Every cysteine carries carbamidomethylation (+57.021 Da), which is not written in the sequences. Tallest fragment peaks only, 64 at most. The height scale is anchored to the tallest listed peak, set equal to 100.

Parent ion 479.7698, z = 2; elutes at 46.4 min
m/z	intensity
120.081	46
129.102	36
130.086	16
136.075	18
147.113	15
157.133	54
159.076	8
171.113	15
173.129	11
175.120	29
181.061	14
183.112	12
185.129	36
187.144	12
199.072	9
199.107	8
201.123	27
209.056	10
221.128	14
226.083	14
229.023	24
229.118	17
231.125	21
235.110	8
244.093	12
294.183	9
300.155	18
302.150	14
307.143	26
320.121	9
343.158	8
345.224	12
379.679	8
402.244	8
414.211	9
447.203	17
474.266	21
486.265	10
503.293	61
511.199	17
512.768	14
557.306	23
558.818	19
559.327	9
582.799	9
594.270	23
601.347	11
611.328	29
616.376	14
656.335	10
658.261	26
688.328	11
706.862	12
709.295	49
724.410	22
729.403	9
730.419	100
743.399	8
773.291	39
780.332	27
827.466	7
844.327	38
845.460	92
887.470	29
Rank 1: IDGGITGGLR (0.99)
Mods: none
Calculated mass: 957.5243 Da
Error: +0.7 ppm
Share of listed intensity explained: 21%
Protein: Chromodomain-helicase-DNA-binding protein 5 (CHD5, Q8TDI0)
Location: 1070-1079
Protein's organism: Homo sapiens
Neutral mass: 957.525 Da
Order taken from the database: I1-D2, G8-L9
Interpreted peaks: 175.12 = y1+; 345.22 = y3+; 402.24 = y4+; 503.29 = y5+; 616.38 = y6+; 730.42 = y8+; 229.12 = b2+; 343.16 = b4+; 486.27 = y5-NH3+; 201.12 = a2+
Likely co-fragmented peptide: IADFGM[Oxidation]CK (2+), giving 147.11 = y1+; 185.13 = b2+; 300.16 = b3+; 307.14 = y2+; 511.20 = y4+; 773.29 = y6+; 844.33 = y7+

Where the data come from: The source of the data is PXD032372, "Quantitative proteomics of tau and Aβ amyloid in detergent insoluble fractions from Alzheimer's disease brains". This sample is of Homo sapiens origin. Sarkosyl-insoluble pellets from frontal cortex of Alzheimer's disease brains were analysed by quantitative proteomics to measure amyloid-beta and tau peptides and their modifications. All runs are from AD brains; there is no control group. 1% sarkosyl extraction of frontal cortex, 100,000g pellet, trypsin or Lys-N digestion, stable isotope labelled standards, label-free LC-MS/MS on Orbitrap. Sample conditions: material: frontal cortex; clinical group: Alzheimer's disease. Proteins were cut into peptides with trypsin. Fragment spectra were generated by HCD and measured on Orbitrap Eclipse.